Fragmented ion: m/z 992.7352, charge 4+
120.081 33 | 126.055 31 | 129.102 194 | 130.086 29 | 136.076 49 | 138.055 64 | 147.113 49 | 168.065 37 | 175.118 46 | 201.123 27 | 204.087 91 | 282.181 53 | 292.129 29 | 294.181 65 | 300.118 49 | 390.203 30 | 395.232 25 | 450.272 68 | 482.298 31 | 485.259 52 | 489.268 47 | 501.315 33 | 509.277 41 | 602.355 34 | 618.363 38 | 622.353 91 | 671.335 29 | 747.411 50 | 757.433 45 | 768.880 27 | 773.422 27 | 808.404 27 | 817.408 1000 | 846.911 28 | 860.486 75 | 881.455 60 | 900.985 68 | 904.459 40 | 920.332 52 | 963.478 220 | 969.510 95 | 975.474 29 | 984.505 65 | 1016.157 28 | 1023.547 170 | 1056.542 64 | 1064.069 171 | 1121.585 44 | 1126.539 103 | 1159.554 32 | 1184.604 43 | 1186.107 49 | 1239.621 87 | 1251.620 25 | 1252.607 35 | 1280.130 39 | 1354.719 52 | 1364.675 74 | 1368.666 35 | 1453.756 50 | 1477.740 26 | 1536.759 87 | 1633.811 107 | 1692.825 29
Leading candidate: VTVYQMSLPSDSTGMEDPTQPHIVGIQSPDQQAALAR, probability 0.90
Calculated mass: 3966.9092 Da | Matched intensity: 26% | Protein match: Evolutionarily conserved signaling intermediate in Toll pathway, mitochondrial (Ecsit, Q9QZH6) | Organism: Mus musculus | Precursor neutral mass: 3966.912 Da | Stretches of unproven order: V1-T2, V3-Q5, M6-L8, P9-T13, P18-Q20, P21-I23, G25-I26, P29-D30, A33-A36
Explained peaks:
120.081 33 [?] | 126.055 31 [?] | 129.102 194 [?] | 130.086 29 [?] | 136.076 49 [imm Y] | 138.055 64 [?] | 147.113 49 [?] | 168.065 37 [?] | 175.118 46 [y1] | 201.123 27 [b2] | 204.087 91 [?] | 282.181 53 [b3-H2O] | 292.129 29 [?] | 294.181 65 [?] | 300.118 49 [internal PSD] | 390.203 30 [?] | 395.232 25 [?] | 450.272 68 [?] | 482.298 31 [?] | 485.259 52 [y9 2+] | 489.268 47 [?] | 501.315 33 [y5] | 509.277 41 [?] | 602.355 34 [?] | 618.363 38 [?] | 622.353 91 [?] | 671.335 29 [?] | 747.411 50 [?] | 757.433 45 [y7] | 768.880 27 [?] | 773.422 27 [?] | 808.404 27 [?] | 817.408 1000 [?] | 846.911 28 [?] | 860.486 75 [?] | 881.455 60 [?] | 900.985 68 [y17 2+] | 904.459 40 [b8-H2O] | 920.332 52 [?] | 963.478 220 [?] | 969.510 95 [y9] | 975.474 29 [?] | 984.505 65 [?] | 1016.157 28 [y29 3+] | 1023.547 170 [?] | 1056.542 64 [y10] | 1064.069 171 [y20 2+] | 1121.585 44 [y21 2+] | 1126.539 103 [y32 3+] | 1159.554 32 [?] | 1184.604 43 [y11] | 1186.107 49 [y22 2+] | 1239.621 87 [?] | 1251.620 25 [y23 2+] | 1252.607 35 [?] | 1280.130 39 [y24 2+] | 1354.719 52 [y13] | 1364.675 74 [?] | 1368.666 35 [?] | 1453.756 50 [y14] | 1477.740 26 [?] | 1536.759 87 [?] | 1633.811 107 [?] | 1692.825 29 [?]

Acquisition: Material from Mus musculus was analysed. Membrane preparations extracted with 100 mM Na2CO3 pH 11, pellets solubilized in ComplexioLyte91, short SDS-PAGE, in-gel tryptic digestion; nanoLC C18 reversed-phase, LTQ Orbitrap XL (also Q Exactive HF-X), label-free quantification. The sample: genotype: wild type; material: kidney; extract: integral membrane fraction (carbonate-extracted); time: adult. The digest was prepared with trypsin.